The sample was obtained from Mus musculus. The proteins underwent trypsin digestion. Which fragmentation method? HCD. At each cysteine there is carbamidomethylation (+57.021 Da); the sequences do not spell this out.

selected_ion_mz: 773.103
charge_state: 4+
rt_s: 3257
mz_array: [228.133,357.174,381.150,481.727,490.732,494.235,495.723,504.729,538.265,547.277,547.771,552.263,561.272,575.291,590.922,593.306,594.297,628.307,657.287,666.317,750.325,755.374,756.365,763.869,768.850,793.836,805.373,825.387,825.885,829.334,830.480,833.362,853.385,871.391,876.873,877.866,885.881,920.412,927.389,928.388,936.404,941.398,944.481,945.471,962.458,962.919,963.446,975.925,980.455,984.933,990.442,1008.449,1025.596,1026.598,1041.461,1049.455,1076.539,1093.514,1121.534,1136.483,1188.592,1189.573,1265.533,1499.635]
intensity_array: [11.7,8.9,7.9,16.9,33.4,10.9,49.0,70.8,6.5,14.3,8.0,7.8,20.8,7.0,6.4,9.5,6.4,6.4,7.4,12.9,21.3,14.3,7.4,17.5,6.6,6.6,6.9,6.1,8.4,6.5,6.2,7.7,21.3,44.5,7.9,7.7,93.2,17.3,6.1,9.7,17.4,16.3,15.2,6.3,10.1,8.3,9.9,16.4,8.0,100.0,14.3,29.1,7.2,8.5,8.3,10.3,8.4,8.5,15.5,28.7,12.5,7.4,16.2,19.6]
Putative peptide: EGGHIVYDHLPTPSSPHESEN(deam)EECVRI
Match confidence: 95%
PTMs: deamidation on N21
Theoretical neutral mass: 3088.3832 Da
Matched intensity: 67%
Bond coverage: 15 of 26
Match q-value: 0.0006
Protein match: Arginase-2, mitochondrial (Arg2, O08691)
Observed mass: 3088.383 Da
Stretches of unproven order: E1-H4, P13-S14, P16-H17, N21-I27
Peak labels: 381.150 [b4+], 494.235 [b5+], 495.723 [b9-H2O++], 504.729 [b9++], 552.263 [b10-H2O++], 561.272 [b10++], 575.291 [b6-H2O+], 590.922 [y15+++], 593.306 [b6+], 750.325 [y12++], 756.365 [b7+], 768.850 [p-NH3++++], 793.836 [y13++], 853.385 [b8-H2O+], 871.391 [b8+], 876.873 [y15-H2O++], 885.881 [y15++], 920.412 [y7+], 927.389 [y16-H2O++], 936.404 [y16++], 975.925 [y17-H2O++], 980.455 [a9+], 984.933 [y17++], 990.442 [b9-H2O+], 1008.449 [b9+], 1041.461 [y18++], 1049.455 [y8+], 1121.534 [b10+], 1136.483 [y9+], 1265.533 [y10+], 1499.635 [y12+]